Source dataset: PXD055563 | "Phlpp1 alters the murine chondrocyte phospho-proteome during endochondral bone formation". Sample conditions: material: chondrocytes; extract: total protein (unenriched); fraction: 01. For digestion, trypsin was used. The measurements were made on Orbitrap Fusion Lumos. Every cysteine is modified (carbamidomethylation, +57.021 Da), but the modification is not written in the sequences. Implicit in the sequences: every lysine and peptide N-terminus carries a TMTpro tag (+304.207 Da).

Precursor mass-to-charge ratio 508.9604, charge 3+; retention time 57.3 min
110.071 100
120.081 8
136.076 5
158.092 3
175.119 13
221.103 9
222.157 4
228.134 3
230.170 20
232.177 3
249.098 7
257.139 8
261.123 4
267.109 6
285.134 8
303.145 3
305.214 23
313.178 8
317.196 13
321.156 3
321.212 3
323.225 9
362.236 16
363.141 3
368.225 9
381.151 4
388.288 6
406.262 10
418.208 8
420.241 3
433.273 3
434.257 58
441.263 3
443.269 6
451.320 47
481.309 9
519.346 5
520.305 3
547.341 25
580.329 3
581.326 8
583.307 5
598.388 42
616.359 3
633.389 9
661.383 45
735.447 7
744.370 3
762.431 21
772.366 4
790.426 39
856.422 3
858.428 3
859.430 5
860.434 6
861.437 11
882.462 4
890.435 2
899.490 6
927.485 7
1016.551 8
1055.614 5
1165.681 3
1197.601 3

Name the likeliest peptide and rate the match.
ELNEHFK, 0.99

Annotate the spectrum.
* 110.071 = imm H
* 120.081 = imm F
* 228.134 = int(LN)
* 249.098 = int(EH-H2O)
* 257.139 = int(HF-CO)
* 267.109 = int(EH)
* 285.134 = int(HF)
* 305.214 = intact tag
* 363.141 = int(NEH-H2O)
* 368.225 = y3 2+
* 381.151 = int(NEH)
* 406.262 = a1
* 434.257 = b1
* 451.320 = y1
* 519.346 = a2
* 547.341 = b2
* 598.388 = y2
* 633.389 = a3
* 661.383 = b3
* 735.447 = y3
* 762.431 = a4
* 790.426 = b4
* 899.490 = a5
* 927.485 = b5

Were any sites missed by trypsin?
Missed cleavages: none.

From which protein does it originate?
Sulfate transporter (Slc26a2, Q62273), residues 320 to 326.

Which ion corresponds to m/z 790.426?
Peak m/z 790.426 -> b4: the first 4 residues (ELNE), charge 1+.